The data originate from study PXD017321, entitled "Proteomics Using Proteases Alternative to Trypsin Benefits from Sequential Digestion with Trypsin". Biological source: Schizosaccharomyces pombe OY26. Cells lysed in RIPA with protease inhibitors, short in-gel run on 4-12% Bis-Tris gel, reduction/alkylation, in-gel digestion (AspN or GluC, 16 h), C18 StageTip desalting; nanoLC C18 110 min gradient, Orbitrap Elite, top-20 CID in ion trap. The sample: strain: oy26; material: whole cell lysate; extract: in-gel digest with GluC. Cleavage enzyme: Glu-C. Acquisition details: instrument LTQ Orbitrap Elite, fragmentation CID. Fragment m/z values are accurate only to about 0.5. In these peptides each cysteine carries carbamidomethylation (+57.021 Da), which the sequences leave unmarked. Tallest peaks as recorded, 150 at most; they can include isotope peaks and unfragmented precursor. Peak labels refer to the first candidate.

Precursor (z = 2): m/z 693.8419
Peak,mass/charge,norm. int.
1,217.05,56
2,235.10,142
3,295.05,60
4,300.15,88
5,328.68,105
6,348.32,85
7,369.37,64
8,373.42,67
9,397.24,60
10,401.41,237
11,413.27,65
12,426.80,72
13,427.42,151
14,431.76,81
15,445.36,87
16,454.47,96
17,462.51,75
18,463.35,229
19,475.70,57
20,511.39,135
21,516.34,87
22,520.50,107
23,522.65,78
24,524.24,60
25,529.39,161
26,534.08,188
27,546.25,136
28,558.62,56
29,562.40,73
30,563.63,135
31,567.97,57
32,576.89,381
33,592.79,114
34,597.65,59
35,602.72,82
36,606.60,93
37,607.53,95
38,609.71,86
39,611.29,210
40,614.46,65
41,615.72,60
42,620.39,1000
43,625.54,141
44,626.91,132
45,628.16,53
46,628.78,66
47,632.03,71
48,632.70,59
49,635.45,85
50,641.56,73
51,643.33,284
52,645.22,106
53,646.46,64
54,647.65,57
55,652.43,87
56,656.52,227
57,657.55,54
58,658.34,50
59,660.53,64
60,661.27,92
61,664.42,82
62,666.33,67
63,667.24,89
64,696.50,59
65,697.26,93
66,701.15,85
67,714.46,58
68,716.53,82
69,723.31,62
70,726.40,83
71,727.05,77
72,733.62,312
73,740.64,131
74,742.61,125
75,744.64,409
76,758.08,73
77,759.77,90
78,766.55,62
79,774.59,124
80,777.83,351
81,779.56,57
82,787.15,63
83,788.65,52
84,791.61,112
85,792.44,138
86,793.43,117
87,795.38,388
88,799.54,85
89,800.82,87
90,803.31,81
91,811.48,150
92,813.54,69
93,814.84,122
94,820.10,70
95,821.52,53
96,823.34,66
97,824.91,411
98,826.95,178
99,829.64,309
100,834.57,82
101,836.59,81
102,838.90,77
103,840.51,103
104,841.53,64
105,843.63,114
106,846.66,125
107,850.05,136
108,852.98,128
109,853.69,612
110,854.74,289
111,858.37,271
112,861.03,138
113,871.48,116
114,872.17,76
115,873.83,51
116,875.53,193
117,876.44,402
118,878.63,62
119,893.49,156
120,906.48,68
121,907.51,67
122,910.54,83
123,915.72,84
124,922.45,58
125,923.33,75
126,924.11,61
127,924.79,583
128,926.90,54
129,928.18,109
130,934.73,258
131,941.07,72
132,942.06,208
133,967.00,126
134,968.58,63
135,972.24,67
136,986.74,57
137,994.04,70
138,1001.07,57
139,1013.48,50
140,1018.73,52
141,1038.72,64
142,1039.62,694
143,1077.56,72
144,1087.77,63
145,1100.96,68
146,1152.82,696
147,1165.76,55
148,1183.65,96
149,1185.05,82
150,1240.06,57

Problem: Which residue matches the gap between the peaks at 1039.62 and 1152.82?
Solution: The difference is 113.20, which corresponds to leucine or isoleucine (L/I), residue mass 113.08.

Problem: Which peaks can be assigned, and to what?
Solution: 235.10 [y2]; 348.32 [y3]; 463.35 [y4]; 744.64 [y7]; 986.74 [y9]; 1087.77 [y10]; 300.15 [b3]; 401.41 [b4]; 529.39 [b5]; 643.33 [b6]; 740.64 [b7]; 853.69 [b8]; 924.79 [b9]; 1039.62 [b10]; 1152.82 [b11]; 576.89 [b11²⁺]; 620.39 [b12²⁺]; 445.36 [y4-H2O]; 511.39 [b5-H2O]; 625.54 [b6-H2O]; 836.59 [b8-NH3]; 373.42 [a4]; 854.74 [b8 M+1]

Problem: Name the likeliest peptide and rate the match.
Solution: [+42.0106]-ADATKNPIADLSE
Reliability: 99%

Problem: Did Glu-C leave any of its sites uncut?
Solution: No, none.